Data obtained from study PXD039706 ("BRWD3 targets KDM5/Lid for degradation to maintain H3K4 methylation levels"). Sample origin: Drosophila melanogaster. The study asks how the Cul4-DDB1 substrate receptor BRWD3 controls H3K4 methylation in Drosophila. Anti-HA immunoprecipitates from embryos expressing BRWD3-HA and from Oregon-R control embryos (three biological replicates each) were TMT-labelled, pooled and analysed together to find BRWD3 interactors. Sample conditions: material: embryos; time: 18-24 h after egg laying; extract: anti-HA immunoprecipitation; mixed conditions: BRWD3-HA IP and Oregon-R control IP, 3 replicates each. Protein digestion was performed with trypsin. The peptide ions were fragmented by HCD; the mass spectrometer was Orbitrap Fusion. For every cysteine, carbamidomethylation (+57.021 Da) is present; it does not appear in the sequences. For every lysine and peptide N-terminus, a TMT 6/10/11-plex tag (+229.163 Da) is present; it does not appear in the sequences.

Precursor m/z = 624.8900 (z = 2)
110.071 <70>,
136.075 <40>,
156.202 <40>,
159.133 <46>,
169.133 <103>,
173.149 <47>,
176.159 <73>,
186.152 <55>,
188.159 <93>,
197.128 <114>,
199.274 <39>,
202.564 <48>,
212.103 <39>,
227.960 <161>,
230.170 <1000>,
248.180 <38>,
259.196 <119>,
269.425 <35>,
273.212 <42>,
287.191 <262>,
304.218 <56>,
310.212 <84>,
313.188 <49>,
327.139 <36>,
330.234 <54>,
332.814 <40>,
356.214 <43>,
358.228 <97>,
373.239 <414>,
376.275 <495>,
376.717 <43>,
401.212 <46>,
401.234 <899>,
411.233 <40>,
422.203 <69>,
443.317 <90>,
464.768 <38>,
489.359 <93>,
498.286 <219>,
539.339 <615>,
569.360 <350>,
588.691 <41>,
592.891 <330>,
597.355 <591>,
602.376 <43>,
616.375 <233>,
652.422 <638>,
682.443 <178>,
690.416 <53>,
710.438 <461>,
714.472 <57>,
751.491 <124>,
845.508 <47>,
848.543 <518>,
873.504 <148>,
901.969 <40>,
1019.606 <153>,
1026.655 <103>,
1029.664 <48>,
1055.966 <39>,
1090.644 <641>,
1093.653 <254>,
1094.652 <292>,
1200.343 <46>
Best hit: GNPVIYK
Estimated probability: 99%
Modified residues: only the fixed ones; Molecular formula: C53[13C]8H99N11[15N]2O14; Calculated mass: 1247.7644 Da; Mass error: +0.9 ppm; Organism: Drosophila melanogaster; Observed mass: 1247.765 Da; Residues the ladder does not order: none
Annotation:
110.071 <70> ?,
136.075 <40> imm Y,
156.202 <40> ?,
159.133 <46> ?,
169.133 <103> internal PV-CO,
173.149 <47> ?,
176.159 <73> ?,
186.152 <55> ?,
188.159 <93> ?,
197.128 <114> internal PV,
199.274 <39> ?,
202.564 <48> ?,
212.103 <39> internal NP,
227.960 <161> ?,
230.170 <1000> cleaved tag,
248.180 <38> ?,
259.196 <119> a1,
269.425 <35> ?,
273.212 <42> ?,
287.191 <262> b1,
304.218 <56> ?,
310.212 <84> internal PVI,
313.188 <49> ?,
327.139 <36> ?,
330.234 <54> ?,
332.814 <40> ?,
356.214 <43> ?,
358.228 <97> ?,
373.239 <414> a2,
376.275 <495> y1,
376.717 <43> ?,
401.212 <46> ?,
401.234 <899> b2,
411.233 <40> ?,
422.203 <69> ?,
443.317 <90> ?,
464.768 <38> ?,
489.359 <93> ?,
498.286 <219> b3,
539.339 <615> y2,
569.360 <350> a4,
588.691 <41> ?,
592.891 <330> ?,
597.355 <591> b4,
602.376 <43> ?,
616.375 <233> p-NH3(2+),
652.422 <638> y3,
682.443 <178> a5,
690.416 <53> ?,
710.438 <461> b5,
714.472 <57> ?,
751.491 <124> y4,
845.508 <47> a6,
848.543 <518> y5,
873.504 <148> b6,
901.969 <40> ?,
1019.606 <153> ?,
1026.655 <103> ?,
1029.664 <48> ?,
1055.966 <39> ?,
1090.644 <641> ?,
1093.653 <254> ?,
1094.652 <292> ?,
1200.343 <46> ?